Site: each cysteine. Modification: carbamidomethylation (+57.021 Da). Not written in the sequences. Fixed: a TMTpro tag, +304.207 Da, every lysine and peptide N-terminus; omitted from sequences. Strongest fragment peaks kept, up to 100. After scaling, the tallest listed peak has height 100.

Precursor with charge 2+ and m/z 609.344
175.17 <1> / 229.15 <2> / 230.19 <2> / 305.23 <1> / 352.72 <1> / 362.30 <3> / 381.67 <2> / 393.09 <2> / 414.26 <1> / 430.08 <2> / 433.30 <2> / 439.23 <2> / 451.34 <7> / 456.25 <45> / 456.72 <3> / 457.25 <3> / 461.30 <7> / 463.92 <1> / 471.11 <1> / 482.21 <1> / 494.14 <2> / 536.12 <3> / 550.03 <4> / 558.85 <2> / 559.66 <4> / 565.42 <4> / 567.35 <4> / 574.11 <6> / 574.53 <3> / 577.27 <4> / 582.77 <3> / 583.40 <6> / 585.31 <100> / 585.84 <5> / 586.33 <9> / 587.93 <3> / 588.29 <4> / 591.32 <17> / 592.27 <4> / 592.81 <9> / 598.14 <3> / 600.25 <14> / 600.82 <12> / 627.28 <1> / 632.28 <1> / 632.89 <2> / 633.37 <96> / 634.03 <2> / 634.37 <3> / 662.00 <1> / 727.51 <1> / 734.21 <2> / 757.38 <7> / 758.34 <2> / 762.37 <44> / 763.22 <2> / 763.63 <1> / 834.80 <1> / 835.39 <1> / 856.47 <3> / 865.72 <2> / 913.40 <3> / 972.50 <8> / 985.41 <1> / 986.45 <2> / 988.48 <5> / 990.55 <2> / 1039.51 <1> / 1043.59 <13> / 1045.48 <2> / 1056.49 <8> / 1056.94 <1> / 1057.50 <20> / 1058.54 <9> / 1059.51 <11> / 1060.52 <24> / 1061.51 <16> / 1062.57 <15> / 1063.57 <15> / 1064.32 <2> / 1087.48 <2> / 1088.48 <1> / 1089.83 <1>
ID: GVGDEPIAR - 99%
Modifications: only the fixed ones
Formula: C46[13C]7H89N13[15N]2O17
Matched intensity: 54%
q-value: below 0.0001
From protein: Putative serine/threonine protein kinase (KY5_3665, A0A291QB31)
Order not fixed by the main ion series: G3-D4, P6-I7
Peak assignments:
  456.25 y4
  585.31 y5
  757.38 y7
  856.47 y8
  362.30 b1
  461.30 b2
  633.37 b4
  762.37 b5
  972.50 b7
  1043.59 b8
  439.23 y4-NH3
  567.35 y5-H2O
  600.25 precursor-H2O++
  758.34 y7 13C
  763.22 b5 13C

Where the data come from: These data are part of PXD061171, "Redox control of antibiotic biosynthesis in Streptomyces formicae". The material is from Streptomyces formicae. For digestion, trypsin was used. Run on Orbitrap Eclipse, fragmented with CID. Fragments were measured at unit resolution, so match them within 0.5 m/z.